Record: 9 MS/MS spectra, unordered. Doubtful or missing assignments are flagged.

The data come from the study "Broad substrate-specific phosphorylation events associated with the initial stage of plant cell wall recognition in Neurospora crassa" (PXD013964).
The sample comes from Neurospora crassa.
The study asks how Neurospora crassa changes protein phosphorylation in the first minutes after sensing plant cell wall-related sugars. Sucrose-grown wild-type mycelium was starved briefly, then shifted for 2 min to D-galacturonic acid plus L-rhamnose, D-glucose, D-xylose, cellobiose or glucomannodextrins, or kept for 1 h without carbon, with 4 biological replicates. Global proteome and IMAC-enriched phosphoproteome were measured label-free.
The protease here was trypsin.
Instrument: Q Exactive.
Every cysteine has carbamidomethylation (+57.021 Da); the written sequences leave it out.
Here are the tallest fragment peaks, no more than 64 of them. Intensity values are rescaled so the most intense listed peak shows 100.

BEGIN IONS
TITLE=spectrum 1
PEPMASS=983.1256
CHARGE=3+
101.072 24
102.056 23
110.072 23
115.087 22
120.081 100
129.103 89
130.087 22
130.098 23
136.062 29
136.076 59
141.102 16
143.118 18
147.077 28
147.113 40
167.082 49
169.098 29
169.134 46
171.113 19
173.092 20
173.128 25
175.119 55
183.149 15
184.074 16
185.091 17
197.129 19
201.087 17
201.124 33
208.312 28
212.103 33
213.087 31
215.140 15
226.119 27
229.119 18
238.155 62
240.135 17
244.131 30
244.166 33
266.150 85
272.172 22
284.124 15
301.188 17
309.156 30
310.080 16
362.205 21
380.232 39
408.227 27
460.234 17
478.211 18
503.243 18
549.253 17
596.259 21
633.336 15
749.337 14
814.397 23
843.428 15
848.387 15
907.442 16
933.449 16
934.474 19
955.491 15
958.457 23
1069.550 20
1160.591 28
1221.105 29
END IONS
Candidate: AAS[Phospho]PVPDANTEKPVAEEPSKVAEEASDK with an M+1 precursor
Confidence: 90%
Competing matches: none
Chemical formula: C121H197N32O51P; Cleavages seen: 8 of 27; Residues the ladder does not order: A1-S3, P4-V5, P6-K12, P13-E17, P18-K20, A22-E23, E24-D27
Ion assignments: 102.056: imm E, 115.087: a2, 129.103: y1-H2O, 130.087: y1-NH3, 147.113: y1, 212.103: b3-H3PO4, 244.131: y2-H2O, 309.156: b4-H3PO4, 310.080: b3, 408.227: b5-H3PO4, 549.253: y5, 749.337: y7, 843.428: y16++, 848.387: y8, 1160.591: y11, 1221.105: y23++

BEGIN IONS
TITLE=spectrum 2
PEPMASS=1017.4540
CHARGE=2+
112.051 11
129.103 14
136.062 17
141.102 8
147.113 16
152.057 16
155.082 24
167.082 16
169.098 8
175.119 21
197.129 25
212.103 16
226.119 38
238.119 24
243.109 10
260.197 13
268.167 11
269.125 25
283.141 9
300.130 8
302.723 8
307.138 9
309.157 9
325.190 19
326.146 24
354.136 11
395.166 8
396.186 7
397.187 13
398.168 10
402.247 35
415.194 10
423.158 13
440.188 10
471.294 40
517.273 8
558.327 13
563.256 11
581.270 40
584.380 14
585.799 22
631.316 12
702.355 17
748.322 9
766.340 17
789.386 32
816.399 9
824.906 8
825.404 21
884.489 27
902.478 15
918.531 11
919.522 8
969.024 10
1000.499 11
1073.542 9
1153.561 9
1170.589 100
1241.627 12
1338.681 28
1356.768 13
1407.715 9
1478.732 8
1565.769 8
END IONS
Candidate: GANGASAS[Phospho]PAPGNLSANDNIR
Confidence: 95%
Competing matches: none
Chemical formula: C78H129N28O34P; Cleavages seen: 13 of 20; Residues the ladder does not order: G1-N3, A5-S8, G12-N13, N19-I20
Ion assignments: 175.119: y1, 226.119: int(APG), 243.109: b3, 269.125: int(PGN), 300.130: b4, 402.247: y3, 440.188: b6-H2O, 517.273: y4, 585.799: y11++, 631.316: y5, 702.355: y6, 789.386: y7, 902.478: y8, 1073.542: y10, 1153.561: y11-NH3, 1170.589: y11, 1241.627: y12, 1338.681: y13, 1407.715: y14-H3PO4, 1478.732: y15-H3PO4, 1565.769: y16-H3PO4

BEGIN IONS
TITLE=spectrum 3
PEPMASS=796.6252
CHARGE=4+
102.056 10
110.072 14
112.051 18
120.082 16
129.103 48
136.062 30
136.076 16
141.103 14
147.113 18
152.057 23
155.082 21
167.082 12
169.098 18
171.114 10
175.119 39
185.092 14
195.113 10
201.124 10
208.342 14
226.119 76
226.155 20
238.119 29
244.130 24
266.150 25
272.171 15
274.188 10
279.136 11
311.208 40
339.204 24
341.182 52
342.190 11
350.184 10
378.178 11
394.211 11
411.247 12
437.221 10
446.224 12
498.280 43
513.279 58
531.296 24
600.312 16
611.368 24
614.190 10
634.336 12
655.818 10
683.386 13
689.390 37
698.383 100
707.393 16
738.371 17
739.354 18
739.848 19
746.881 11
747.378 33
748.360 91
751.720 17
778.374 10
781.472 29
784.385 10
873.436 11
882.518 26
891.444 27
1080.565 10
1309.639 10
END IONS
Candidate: ASS[Phospho]PAPGAIPPAPVS[Phospho]PTSKPSYAPGHSPPGSR with an M+1 precursor
Confidence: 20%
Competing matches: ASS[Phospho]PAPGAIPPAPVSPTS[Phospho]KPSYAPGHSPPGSR with an M+1 precursor 5%; ASSPAPGAIPPAPVS[Phospho]PTS[Phospho]KPSYAPGHSPPGSR with an M+1 precursor 5%; other 70%
The doubt is over which residue is modified.
Ion assignments, taking the likeliest candidate: 110.072: imm H, 136.076: imm Y, 175.119: y1, 437.221: y13+++, 446.224: y9++, 513.279: y5, 600.312: y6, 784.385: y23+++, 873.436: y9-H2O, 891.444: y9, 1309.639: y13

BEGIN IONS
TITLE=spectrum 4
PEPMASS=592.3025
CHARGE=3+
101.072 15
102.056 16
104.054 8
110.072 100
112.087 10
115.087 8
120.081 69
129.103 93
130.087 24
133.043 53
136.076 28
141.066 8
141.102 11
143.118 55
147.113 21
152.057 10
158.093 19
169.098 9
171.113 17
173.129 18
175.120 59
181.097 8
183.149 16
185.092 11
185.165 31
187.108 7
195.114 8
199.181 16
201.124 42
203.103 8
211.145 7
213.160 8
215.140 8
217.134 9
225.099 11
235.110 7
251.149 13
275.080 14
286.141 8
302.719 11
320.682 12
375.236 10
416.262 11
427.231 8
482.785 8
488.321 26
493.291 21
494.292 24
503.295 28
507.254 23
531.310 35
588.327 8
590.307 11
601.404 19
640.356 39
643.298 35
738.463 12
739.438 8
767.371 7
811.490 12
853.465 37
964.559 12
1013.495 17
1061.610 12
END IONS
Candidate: KT[Phospho]SSVEPPEHIISLR with an M+2 precursor
Confidence: 35%
Competing matches: KTS[Phospho]SVEPPEHIISLR with an M+2 precursor 25%; KTSS[Phospho]VEPPEHIISLR with an M+2 precursor 25%; other 15%
The doubt is over which residue is modified.
Ion assignments, taking the likeliest candidate: 102.056: imm E, 110.072: imm H, 112.087: imm R-NH3, 158.093: y1-NH3, 175.120: y1, 375.236: y3, 482.785: y8++, 488.321: y4, 531.310: y9++, 601.404: y5, 643.298: b11++, 738.463: y6, 964.559: y8, 1061.610: y9

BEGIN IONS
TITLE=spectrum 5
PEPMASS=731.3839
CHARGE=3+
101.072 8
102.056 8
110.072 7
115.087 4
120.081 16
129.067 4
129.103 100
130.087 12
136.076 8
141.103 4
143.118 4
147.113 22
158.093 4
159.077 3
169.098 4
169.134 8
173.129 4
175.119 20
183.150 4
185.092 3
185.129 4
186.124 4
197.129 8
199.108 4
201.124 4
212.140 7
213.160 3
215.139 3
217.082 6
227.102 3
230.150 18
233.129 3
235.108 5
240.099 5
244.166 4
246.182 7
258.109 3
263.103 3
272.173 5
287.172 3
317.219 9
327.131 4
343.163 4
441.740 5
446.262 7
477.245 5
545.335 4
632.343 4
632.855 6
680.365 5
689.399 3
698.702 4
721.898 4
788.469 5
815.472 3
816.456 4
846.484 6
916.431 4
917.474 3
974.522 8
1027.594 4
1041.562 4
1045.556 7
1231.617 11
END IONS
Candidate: EGAAMIRTKGEAGTGDVVEAVK with an M+3 precursor
Confidence: 99%
Competing matches: none
Chemical formula: C91H157N27O33S; Cleavages seen: 11 of 21; Residues the ladder does not order: E1-A3, A4-T8, G10-E11, G13-T14, G15-V17
Ion assignments: 102.056: a1, 129.103: y1-H2O, 130.087: y1-NH3, 147.113: y1, 159.077: a2, 240.099: b3-H2O, 246.182: y2, 258.109: b3, 287.172: int(TKG), 317.219: y3, 446.262: y4, 545.335: y5, 680.365: y14++, 816.456: y8, 974.522: y10, 1045.556: y11, 1231.617: y13

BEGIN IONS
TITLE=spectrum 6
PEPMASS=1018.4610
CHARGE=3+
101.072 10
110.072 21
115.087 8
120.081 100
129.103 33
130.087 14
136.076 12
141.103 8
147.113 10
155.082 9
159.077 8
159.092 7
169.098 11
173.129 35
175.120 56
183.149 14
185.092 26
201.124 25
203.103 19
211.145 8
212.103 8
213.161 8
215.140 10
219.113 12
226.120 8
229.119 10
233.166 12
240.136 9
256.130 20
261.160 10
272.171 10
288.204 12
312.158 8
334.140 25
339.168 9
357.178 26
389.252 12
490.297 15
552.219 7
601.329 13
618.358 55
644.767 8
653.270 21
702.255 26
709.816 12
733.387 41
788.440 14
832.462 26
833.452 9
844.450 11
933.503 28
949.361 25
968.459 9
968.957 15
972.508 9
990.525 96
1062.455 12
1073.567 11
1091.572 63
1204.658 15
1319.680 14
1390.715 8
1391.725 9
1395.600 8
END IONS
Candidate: TTAT[Phospho]PPHNDSADDLFADLTGTVDQTTIR
Confidence: 85%
Competing matches: TTATPPHNDS[Phospho]ADDLFADLTGTVDQTTIR 10%
The doubt is over which residue is modified.
Chemical formula: C125H198N35O52P; Cleavages seen: 15 of 27; Residues the ladder does not order: A3-D13, L14-F15
Ion assignments, taking the likeliest candidate: 101.072: imm Q, 110.072: imm H, 120.081: imm F, 159.077: int(SA), 173.129: int(TV-CO), 175.120: y1, 185.092: b2-H2O, 201.124: int(TV), 203.103: b2, 215.140: int(LT), 219.113: int(FA), 229.119: int(DL), 233.166: int(LF-CO), 256.130: b3-H2O, 261.160: int(LF), 288.204: y2, 334.140: int(FAD), 357.178: b4-H3PO4, 389.252: y3, 490.297: y4, 601.329: y5-NH3, 618.358: y5, 653.270: b13-H3PO4++, 702.255: b13++, 709.816: b14-H3PO4++, 733.387: y6, 832.462: y7, 933.503: y8, 972.508: y9-H2O, 990.525: y9, 1073.567: y10-H2O, 1091.572: y10, 1204.658: y11, 1319.680: y12, 1390.715: y13, 1391.725: y13 isotope

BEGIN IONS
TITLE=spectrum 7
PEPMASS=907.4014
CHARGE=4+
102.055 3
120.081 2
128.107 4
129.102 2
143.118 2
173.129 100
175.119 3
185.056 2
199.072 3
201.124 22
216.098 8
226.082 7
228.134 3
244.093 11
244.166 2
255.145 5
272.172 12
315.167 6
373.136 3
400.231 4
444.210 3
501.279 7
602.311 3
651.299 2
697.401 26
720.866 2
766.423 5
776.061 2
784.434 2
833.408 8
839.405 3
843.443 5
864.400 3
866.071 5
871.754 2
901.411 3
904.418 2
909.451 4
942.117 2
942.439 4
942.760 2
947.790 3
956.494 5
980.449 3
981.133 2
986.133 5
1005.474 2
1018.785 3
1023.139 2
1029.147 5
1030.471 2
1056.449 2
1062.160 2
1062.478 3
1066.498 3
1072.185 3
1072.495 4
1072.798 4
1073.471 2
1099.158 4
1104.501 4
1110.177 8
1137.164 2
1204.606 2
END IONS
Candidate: SLNEEDDIDGDREEPETRPQPPQDS[Phospho]PVTQPR
Confidence: 99%
Competing matches: none
Chemical formula: C145H229N44O63P; Cleavages seen: 14 of 30; Residues the ladder does not order: S1-L2, D7-D9, G10-E14, P15-Q20, P21-D24, P26-V27
Ion assignments: 102.055: imm E, 173.129: a2, 175.119: y1, 201.124: b2, 216.098: int(NE-CO), 226.082: int(NE-H2O), 228.134: int(LN), 244.093: int(NE), 255.145: y2-NH3, 272.172: y2, 315.167: b3, 373.136: int(NEE), 400.231: y3, 444.210: b4, 501.279: y4, 602.311: y11-H3PO4++, 651.299: y11++, 697.401: y6, 766.423: y7-H3PO4, 843.443: y15-H3PO4++, 864.400: y7, 866.071: y22+++, 956.494: y17-H3PO4++, 980.449: y25+++, 1005.474: y17++, 1018.785: y26+++

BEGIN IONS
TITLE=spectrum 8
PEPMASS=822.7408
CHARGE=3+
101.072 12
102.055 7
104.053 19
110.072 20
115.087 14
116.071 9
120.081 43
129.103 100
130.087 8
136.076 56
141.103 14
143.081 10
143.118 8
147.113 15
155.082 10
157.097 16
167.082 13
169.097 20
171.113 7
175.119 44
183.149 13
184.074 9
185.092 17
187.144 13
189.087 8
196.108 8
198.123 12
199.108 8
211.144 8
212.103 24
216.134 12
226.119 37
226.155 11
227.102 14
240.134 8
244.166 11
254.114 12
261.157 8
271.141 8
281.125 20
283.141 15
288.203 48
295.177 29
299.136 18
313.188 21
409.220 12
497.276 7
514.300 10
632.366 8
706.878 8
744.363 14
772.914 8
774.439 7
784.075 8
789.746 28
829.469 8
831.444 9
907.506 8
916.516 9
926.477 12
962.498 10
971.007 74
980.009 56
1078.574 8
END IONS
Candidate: GGPSKPNSTFPSRFPS[Phospho]VQPELR with an M+1 precursor
Confidence: 40%
Competing matches: GGPS[Phospho]KPNSTFPSRFPSVQPELR with an M+1 precursor 25%; GGPSKPNS[Phospho]TFPSRFPSVQPELR with an M+1 precursor 15%; GGPSKPNST[Phospho]FPSRFPSVQPELR with an M+1 precursor 5%; other 15%
The doubt is over which residue is modified.
Ion assignments, taking the likeliest candidate: 101.072: imm Q, 102.055: imm E, 120.081: imm F, 175.119: y1, 212.103: b3, 271.141: a4, 281.125: b4-H2O, 288.203: y2, 295.177: int(PSK-H2O), 299.136: b4, 313.188: int(PSK), 409.220: b5-H2O, 497.276: y4-NH3, 514.300: y4, 789.746: precursor-H3PO4+++, 907.506: y8-H3PO4, 971.007: y17-H3PO4++, 1078.574: y19-H3PO4++

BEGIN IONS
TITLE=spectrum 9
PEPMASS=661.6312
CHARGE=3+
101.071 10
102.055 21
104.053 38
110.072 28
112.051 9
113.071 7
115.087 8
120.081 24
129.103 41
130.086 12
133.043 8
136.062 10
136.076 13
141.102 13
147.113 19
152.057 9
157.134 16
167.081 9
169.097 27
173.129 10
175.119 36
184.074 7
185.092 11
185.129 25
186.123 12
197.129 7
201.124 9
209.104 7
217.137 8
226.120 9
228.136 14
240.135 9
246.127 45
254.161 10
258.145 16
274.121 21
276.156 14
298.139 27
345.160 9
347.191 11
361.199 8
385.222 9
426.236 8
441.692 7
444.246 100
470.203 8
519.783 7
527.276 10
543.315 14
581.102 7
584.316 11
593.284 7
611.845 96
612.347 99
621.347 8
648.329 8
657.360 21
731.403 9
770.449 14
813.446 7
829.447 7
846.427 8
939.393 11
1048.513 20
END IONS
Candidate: TT[Phospho]FAHAAEDGMLNVPAEK with an M+1 precursor
Confidence: 60%
Competing matches: T[Phospho]TFAHAAEDGMLNVPAEK with an M+1 precursor 30%
The doubt is over which residue is modified.
Ion assignments, taking the likeliest candidate: 102.055: imm E, 104.053: imm M, 110.072: imm H, 120.081: imm F, 129.103: y1-H2O, 130.086: y1-NH3, 147.113: y1, 185.092: b2-H3PO4, 258.145: y2-H2O, 276.156: y2, 298.139: int(PAE), 347.191: y3, 426.236: y4-H2O, 444.246: y4, 543.315: y5, 593.284: y11-NH3++, 657.360: y6, 770.449: y7